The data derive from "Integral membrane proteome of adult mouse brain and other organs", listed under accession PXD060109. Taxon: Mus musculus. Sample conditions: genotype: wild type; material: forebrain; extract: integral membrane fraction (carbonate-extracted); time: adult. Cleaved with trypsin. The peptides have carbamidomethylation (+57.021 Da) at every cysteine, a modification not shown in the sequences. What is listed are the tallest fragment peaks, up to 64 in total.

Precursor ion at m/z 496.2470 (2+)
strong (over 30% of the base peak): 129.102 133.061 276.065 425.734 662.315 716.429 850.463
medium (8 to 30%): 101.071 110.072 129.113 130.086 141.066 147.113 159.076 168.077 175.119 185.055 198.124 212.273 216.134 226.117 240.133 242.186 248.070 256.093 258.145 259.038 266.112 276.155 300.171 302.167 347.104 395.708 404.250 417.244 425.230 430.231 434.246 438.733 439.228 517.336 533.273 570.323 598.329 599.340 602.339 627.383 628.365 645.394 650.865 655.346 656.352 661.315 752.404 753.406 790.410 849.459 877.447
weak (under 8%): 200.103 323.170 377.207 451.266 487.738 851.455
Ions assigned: y1-H2O at 129.102 | y6 at 716.429 | b2 at 276.065 | y7++ at 438.733 | y4 at 517.336 | y1 at 147.113 | y3 at 404.250 | y1-NH3 at 130.086 | y2 at 276.155 | y2-H2O at 258.145 | a2 at 248.070 | y5-NH3 at 628.365 | y5 at 645.394 | b3 at 347.104 | Imm-Q at 101.071 | y5-H2O at 627.383 | prec-NH3++ at 487.738
Best hit: DCAQLKEK
ID confidence: almost certain
Lower-ranked matches: none close
Mods: only the fixed ones
Precursor mass error: -1.0 ppm
Share of listed intensity explained: 36%
Bonds covered: 7 of 7
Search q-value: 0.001
Source protein: 2',3'-cyclic-nucleotide 3'-phosphodiesterase (Cnp, P16330)
Residues: 156-163
Organism: Mus musculus
Neutral mass: 990.479 Da
Residues whose order the peaks leave open: none